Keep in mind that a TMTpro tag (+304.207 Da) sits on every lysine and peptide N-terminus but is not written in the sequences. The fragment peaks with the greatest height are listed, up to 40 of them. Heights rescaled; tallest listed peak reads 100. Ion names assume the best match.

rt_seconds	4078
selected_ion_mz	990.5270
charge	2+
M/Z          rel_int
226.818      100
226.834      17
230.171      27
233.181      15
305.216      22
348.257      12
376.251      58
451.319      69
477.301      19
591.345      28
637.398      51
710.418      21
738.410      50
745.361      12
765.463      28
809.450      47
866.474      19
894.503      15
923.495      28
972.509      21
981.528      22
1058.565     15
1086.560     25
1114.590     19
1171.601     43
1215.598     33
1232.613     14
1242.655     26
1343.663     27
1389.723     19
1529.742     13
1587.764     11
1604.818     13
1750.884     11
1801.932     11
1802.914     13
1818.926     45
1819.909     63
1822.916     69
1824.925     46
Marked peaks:
451.319 → y1
637.398 → y2
765.463 → y3
894.503 → y4
1114.590 → y6
1171.601 → y7
1242.655 → y8
1389.723 → y9
1604.818 → y11
376.251 → b1
477.301 → b2
591.345 → b3
738.410 → b4
809.450 → b5
866.474 → b6
923.495 → b7
1086.560 → b8
1215.598 → b9
1343.663 → b10
1529.742 → b11
1587.764 → y11-NH3
348.257 → a1
710.418 → a4
1058.565 → a8
981.528 → p-H2O²⁺
305.216 → intact tag
Peptide candidates:
1) ATNFAGGYEQWK - very high
Theoretical neutral mass: 1979.0398 Da; Matched intensity: 61%; Bond coverage: 11 of 11; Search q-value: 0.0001; Protein: Thiosulfate sulfurtransferase (sseA, Q6MKQ0); Species: Bdellovibrio bacteriovorus; Measured neutral mass: 1979.039 Da; Stretches of unproven order: none

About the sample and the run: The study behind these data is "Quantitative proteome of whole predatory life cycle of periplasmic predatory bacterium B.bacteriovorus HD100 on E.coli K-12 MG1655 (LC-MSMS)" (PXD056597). The sample was obtained from Bdellovibrio bacteriovorus HD100. Conditions of this sample: strain: HD100 and K-12 MG1655; material: cell pellet; genotype: wild type; medium: Ca/HEPES buffer. The digest was prepared with trypsin. Analysis was carried out on Orbitrap Fusion Lumos.